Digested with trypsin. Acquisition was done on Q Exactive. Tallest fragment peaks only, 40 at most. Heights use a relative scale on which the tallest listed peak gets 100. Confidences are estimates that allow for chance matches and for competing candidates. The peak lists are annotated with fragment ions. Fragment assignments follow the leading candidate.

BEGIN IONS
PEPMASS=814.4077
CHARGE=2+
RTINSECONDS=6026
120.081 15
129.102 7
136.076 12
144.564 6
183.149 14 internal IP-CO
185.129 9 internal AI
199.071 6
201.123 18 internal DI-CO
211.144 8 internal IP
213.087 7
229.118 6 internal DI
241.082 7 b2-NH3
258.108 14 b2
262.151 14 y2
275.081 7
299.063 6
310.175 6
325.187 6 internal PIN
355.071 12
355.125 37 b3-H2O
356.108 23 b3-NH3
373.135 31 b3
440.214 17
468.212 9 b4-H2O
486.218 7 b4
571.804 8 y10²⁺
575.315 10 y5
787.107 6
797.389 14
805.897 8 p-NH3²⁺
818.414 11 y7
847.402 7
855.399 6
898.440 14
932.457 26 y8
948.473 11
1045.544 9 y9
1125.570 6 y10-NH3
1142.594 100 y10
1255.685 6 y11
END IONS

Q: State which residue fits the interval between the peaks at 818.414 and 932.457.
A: The observed gap, 114.043, agrees with the residue mass of asparagine (N), 114.043.

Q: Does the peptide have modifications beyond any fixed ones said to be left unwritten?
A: No, none.

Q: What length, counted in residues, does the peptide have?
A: 14 amino acid residues.

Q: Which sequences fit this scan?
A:
* QEDIPINGWAIESR, probability 99%